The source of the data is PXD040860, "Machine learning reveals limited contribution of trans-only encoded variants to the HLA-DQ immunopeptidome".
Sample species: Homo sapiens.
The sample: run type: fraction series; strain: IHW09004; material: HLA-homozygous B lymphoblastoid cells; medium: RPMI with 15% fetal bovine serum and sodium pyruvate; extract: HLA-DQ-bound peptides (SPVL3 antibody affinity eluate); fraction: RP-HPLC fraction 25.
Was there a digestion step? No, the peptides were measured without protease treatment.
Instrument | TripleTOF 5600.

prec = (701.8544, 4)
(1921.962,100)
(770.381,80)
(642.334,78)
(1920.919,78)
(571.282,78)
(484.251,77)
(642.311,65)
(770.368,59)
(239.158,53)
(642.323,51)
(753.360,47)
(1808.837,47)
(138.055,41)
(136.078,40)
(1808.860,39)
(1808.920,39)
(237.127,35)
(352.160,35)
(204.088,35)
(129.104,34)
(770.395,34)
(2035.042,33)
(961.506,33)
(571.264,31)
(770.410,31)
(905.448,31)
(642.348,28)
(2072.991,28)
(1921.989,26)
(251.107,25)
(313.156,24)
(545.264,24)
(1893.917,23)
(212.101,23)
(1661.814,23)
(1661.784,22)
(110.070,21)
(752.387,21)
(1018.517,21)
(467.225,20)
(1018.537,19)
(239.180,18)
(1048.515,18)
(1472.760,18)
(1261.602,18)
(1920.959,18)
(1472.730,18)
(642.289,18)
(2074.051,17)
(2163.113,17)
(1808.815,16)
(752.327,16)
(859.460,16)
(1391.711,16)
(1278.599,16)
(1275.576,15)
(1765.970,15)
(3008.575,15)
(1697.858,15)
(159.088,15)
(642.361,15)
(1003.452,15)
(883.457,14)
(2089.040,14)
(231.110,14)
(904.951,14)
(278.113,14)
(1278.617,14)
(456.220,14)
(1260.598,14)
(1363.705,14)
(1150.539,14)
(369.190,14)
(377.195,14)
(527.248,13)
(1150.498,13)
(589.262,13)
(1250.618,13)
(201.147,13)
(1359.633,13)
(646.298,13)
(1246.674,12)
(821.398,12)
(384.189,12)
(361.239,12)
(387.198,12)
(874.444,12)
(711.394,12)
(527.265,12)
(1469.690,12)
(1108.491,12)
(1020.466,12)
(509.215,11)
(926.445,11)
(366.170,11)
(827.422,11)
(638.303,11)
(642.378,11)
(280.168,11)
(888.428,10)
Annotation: 387.198 = y3, 484.251 = y4, 571.282 = y5, 642.323 = y6, 770.381 = y7, 883.457 = y8, 384.189 = b4, 1261.602 = b11, 1661.784 = b14, 1808.860 = b15, 904.951 = b15(2+), 1921.962 = b16, 961.506 = b16(2+), 2035.042 = b17, 2163.113 = b18, 369.190 = y3-18, 467.225 = y4-17, 313.156 = y6-17(2+), 752.387 = y7-18, 753.360 = y7-17, 366.170 = b4-18, 1278.617 = b22-18(2+), 456.220 = internal-SPRD
Candidate peptides:
1. APNTFKTLDSWRDEFLIQASPRDP: 90%
Mods: none | Mass error: -1.6 ppm | Matched intensity: 31% | Cleavages seen: 10 of 23 | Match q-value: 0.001 | Protein's organism: Homo sapiens | Observed mass: 2803.388 Da | Stretches of unproven order: A1-T4, F5-W11, R12-E14, R22-P24